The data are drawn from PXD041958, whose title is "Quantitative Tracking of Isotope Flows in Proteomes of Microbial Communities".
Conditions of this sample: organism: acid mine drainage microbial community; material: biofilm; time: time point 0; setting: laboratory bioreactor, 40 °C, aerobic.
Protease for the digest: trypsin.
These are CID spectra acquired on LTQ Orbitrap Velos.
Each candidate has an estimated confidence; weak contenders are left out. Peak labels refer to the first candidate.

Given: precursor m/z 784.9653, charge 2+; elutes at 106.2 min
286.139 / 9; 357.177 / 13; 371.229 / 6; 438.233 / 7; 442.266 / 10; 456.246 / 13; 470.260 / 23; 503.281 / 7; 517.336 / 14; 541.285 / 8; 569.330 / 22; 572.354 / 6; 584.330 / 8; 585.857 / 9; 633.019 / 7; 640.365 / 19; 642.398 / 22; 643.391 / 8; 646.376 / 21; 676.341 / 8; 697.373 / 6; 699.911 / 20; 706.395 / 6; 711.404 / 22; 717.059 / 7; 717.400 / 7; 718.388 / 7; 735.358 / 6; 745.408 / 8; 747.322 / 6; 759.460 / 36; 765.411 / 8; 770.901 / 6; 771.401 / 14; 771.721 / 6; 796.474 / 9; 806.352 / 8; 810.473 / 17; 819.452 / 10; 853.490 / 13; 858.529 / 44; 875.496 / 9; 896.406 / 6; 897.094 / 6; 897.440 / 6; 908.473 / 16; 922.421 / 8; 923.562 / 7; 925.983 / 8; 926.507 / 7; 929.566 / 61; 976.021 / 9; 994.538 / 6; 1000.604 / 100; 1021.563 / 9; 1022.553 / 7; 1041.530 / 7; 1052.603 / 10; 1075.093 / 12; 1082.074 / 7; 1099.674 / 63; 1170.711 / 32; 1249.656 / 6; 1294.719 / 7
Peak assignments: 286.139 is b3; 371.229 is internal ELK; 442.266 is a5; 470.260 is b5; 517.336 is y4; 569.330 is b6; 585.857 is y11++; 640.365 is b7; 642.398 is y12++; 646.376 is y5; 699.911 is y13++; 711.404 is b8; 759.460 is y6; 810.473 is b9; 858.529 is y7; 923.562 is b10; 929.566 is y8; 1000.604 is y9; 1052.603 is b11; 1099.674 is y10; 1170.711 is y11; 1294.719 is b13
Best candidate: GIDLAVAAVIEELKK
P(correct): 99%
Mods: none
Molecular formula: C71H125N17O22
Share of listed intensity explained: 63%
Cleavages seen: 11 of 14
Neutral mass: 1567.916 Da
Order not shown by the fragments: G1-I2, E12-L13